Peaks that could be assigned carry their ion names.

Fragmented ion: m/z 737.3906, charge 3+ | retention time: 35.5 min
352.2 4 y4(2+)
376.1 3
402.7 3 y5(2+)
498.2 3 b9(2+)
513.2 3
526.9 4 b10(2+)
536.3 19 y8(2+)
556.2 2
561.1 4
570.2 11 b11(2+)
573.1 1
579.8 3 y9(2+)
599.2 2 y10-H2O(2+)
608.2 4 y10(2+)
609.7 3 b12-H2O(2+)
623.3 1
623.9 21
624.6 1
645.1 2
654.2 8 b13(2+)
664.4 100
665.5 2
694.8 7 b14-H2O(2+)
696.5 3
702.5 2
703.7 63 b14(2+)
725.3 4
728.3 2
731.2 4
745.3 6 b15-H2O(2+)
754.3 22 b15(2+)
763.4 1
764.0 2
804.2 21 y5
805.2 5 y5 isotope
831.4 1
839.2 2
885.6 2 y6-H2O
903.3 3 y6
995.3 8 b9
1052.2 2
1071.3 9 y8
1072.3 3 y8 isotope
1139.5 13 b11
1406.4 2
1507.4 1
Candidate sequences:
  [+229.1629]-SSSSSSSGVGSPAVTPTEK[+229.1629], 99%
Modifications: a TMT 6/10/11-plex tag on the N-terminus and a TMT 6/10/11-plex tag on K19; Elemental formula: C86[13C]8H158N22[15N]2O36; Share of listed intensity explained: 58%; Cleavages seen: 6 of 18; From protein: SLIT-ROBO Rho GTPase-activating protein 3 (Srgap3, Q812A2); Residues: 1068-1086; Taxon: Mus musculus; Precursor neutral mass: 2209.150 Da

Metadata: Sample origin: Mus musculus. The protease used was trypsin. Precursor fragmentation: CID. Fragment masses are of low resolution, good to about 0.5 m/z.